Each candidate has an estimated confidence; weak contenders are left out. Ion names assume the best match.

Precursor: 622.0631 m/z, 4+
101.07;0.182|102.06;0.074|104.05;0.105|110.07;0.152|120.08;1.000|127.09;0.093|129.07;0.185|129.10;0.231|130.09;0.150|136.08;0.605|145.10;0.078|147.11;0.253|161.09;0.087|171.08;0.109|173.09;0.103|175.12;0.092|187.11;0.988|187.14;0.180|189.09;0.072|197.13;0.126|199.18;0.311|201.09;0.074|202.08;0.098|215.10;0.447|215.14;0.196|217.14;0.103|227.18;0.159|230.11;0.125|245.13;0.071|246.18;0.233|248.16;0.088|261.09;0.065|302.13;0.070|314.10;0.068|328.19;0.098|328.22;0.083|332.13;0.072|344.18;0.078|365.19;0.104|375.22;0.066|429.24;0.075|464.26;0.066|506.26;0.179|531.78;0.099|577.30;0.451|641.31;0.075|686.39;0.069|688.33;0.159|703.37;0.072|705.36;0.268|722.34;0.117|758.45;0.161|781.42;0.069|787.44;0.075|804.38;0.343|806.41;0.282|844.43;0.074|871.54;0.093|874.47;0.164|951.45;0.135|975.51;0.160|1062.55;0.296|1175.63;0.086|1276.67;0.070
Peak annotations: 147.11 = y1+; 248.16 = y2+; 686.39 = y6+; 787.44 = y7+; 874.47 = y8+; 975.51 = y9+; 1062.55 = y10+; 531.78 = y10++; 1175.63 = y11+; 1276.67 = y12+; 703.37 = y13++; 215.10 = b2+; 328.19 = b3+; 429.24 = b4+; 129.10 = y1-H2O+; 130.09 = y1-NH3+; 844.43 = y17-H2O++; 187.11 = a2+; 230.11 = internal GAT; 302.13 = internal TAE; 102.06 = immonium E; 110.07 = immonium H; 136.08 = immonium Y
ID: DVLTSTYGATAETLSTSTTTHVTK (0.99)
Molecular formula: C105H173N27O42
Mass error: +0.1 ppm
Bonds covered: 13 of 23
From protein: Band 4.1-like protein 1 (EPB41L1, Q9H4G0)
Taxon: Homo sapiens
Measured neutral mass: 2484.223 Da
Order not fixed by the main ion series: D1-V2, S5-A11, T19-V22

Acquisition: Sample: Homo sapiens. Recorded for this sample: material: kidney tissue; method: LC-MS/MS, Q Exactive HF. Protease used: trypsin. The data were collected using HCD fragmentation.